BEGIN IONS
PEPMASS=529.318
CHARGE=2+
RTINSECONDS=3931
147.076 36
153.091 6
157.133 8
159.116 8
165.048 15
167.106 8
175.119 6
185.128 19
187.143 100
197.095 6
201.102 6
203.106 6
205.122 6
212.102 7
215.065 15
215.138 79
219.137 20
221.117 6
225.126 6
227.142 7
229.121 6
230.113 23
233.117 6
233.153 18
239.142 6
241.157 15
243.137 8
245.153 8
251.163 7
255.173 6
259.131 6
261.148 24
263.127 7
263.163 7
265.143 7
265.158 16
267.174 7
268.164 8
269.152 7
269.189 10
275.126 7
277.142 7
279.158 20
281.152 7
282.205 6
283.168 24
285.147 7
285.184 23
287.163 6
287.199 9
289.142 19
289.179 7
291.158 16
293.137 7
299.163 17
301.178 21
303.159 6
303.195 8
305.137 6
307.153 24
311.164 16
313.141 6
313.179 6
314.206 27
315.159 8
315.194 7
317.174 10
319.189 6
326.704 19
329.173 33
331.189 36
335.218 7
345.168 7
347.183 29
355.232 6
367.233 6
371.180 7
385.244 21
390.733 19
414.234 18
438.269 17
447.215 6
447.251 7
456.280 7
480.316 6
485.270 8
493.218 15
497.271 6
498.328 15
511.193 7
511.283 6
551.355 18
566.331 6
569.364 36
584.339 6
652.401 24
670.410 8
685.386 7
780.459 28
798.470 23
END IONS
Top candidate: TLVALATQLAG
Confidence: 99%
Modifications: none
Monoisotopic mass: 1056.6179 Da
Matched intensity: 33%
Backbone bonds with an ion: 8 of 10
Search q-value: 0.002
Ion assignments: 147.076 = y2; 215.138 = b2; 314.206 = b3; 385.244 = b4; 498.328 = b5; 569.364 = b6; 670.410 = b7; 798.470 = b8; 367.233 = b4-H2O; 480.316 = b5-H2O; 551.355 = b6-H2O; 652.401 = b7-H2O; 780.459 = b8-H2O; 187.143 = a2; 355.232 = internal-VALA; 414.234 = internal-LATQ

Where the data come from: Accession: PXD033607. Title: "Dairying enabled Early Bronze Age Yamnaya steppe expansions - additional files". Sample conditions: organism: Homo sapiens; material: dental calculus. Digestion: trypsin. Spectra from Q Exactive HF, fragmentation method HCD.